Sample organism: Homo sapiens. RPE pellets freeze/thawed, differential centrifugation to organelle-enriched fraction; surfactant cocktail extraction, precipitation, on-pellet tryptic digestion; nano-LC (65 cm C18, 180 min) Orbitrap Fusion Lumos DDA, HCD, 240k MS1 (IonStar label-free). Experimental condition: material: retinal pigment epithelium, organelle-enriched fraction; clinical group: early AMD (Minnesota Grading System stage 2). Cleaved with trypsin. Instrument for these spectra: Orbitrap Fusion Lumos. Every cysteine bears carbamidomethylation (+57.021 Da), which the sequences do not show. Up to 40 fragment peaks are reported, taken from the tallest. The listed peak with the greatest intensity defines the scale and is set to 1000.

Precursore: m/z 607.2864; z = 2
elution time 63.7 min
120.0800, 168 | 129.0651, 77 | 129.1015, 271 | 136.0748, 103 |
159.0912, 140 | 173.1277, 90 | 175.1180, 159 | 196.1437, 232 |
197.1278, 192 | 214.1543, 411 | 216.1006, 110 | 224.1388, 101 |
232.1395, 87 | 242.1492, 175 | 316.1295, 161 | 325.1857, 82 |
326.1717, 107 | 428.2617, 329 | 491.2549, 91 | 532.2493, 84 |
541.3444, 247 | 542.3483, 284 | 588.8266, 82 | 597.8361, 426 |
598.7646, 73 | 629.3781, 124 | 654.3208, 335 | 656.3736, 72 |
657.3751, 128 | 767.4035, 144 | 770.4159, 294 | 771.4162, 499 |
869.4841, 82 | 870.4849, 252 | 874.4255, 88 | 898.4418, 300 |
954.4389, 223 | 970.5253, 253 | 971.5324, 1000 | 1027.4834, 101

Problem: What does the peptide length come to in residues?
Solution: Residue count: 10.

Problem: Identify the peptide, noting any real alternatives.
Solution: WEMIYSGATR - very high, 99%

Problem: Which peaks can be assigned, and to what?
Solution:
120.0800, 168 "?" | 129.0651, 77 "?" | 129.1015, 271 "?" | 136.0748, 103 "imm(Y)" |
159.0912, 140 "imm(W)" | 173.1277, 90 "?" | 175.1180, 159 "y1" | 196.1437, 232 "?" |
197.1278, 192 "?" | 214.1543, 411 "?" | 216.1006, 110 "?" | 224.1388, 101 "?" |
232.1395, 87 "?" | 242.1492, 175 "?" | 316.1295, 161 "b2" | 325.1857, 82 "?" |
326.1717, 107 "?" | 428.2617, 329 "?" | 491.2549, 91 "y5" | 532.2493, 84 "?" |
541.3444, 247 "?" | 542.3483, 284 "?" | 588.8266, 82 "?" | 597.8361, 426 "?" |
598.7646, 73 "precursor-NH3(2+)" | 629.3781, 124 "?" | 654.3208, 335 "y6" | 656.3736, 72 "?" |
657.3751, 128 "?" | 767.4035, 144 "y7" | 770.4159, 294 "?" | 771.4162, 499 "?" |
869.4841, 82 "?" | 870.4849, 252 "?" | 874.4255, 88 "?" | 898.4418, 300 "y8" |
954.4389, 223 "?" | 970.5253, 253 "?" | 971.5324, 1000 "?" | 1027.4834, 101 "y9"